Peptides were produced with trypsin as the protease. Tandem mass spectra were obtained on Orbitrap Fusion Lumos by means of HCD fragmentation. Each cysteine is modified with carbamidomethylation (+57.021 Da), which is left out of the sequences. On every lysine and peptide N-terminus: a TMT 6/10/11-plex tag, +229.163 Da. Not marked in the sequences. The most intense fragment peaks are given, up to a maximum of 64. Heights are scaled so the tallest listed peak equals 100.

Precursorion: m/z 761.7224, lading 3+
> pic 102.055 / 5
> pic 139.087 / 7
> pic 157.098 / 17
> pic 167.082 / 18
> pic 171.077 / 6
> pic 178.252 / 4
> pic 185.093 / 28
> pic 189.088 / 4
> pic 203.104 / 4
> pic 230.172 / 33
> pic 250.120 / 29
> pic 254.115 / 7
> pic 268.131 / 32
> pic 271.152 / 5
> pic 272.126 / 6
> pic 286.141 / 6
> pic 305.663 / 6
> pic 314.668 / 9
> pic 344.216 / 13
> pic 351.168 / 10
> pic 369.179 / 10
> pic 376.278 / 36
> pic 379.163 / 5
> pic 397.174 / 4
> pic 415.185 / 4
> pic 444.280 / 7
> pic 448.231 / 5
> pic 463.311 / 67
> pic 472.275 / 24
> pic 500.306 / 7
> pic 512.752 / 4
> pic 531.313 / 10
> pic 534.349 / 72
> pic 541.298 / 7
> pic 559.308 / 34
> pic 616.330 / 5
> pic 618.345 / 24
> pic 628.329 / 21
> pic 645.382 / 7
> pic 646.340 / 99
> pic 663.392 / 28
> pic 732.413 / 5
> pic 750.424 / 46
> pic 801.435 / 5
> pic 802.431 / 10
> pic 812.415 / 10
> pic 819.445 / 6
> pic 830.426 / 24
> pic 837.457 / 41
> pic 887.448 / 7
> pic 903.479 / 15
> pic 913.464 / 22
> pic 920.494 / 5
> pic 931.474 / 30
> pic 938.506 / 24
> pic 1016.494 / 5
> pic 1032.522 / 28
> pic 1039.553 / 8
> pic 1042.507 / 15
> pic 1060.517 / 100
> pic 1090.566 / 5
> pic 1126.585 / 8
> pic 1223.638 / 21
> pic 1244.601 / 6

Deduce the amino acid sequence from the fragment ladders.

The neutral mass of the precursor (m/z 761.7224, 3+) is 2282.145 Da.

y fragments, read from the C-terminus, starting with one water and one proton (19.018):
y1 376.278: +357.260 = K(+229.16)
y2 463.311: +87.033 = S
y3 534.349: +71.038 = A
y4 663.392: +129.043 = E
y5 750.424: +87.032 = S
y6 837.457: +87.033 = S
y7 938.506: +101.049 = T
y8 1039.553: +101.047 = T
y9 1126.585: +87.032 = S
y10 1223.638: +97.053 = P
Last y ion to whole peptide (MH+): 1059.51 = a gap that this step does not resolve

Reading from the N-terminal end, the b series starts at a proton (1.007):
b1 344.216: +343.209 = N with the terminal +229.16
b2 472.275: +128.059 = Q
b3 559.308: +87.033 = S
b4 646.340: +87.032 = S
b6 830.426: +184.086 = a gap, perhaps P + S
b7 931.474: +101.048 = T
b8 1060.517: +129.043 = E
b10 1244.601: +184.084 = a gap, perhaps P + S

Result: NQSS<184.086>TEPSTTSSEASK, incomplete where a mass is shown.

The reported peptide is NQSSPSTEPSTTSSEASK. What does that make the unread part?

Gap 184.086 -> PS (184.085)
Peptide mass: 2282.128 Da (calculated).

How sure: 0.99
Explained peaks:
y1	376.278
y2	463.311
y3	534.349
y4	663.392
y5	750.424
y6	837.457
y7	938.506
y8	1039.553
y9	1126.585
y10	1223.638
b1	344.216
b2	472.275
b3	559.308
b4	646.340
b6	830.426
b7	931.474
b8	1060.517
b10	1244.601
y4-18	645.382
y5-18	732.413
y6-18	819.445
y7-18	920.494
b3-18	541.298
b4-18	628.329
b6-18	812.415
b7-18	913.464
b8-18	1042.507
a2	444.280
a3	531.313
a4	618.345
a6	802.431
a7	903.479
a8	1032.522
internal SP-28	157.098
internal SP-18	167.082
internal ST-18	171.077
internal SP	185.093
internal ST	189.088
internal TT	203.104
internal SSP-18	254.115
internal PST-18	268.131
internal SSP	272.126
internal PST	286.141
internal PSTE	415.185
immonium E	102.055
cleaved tag	230.172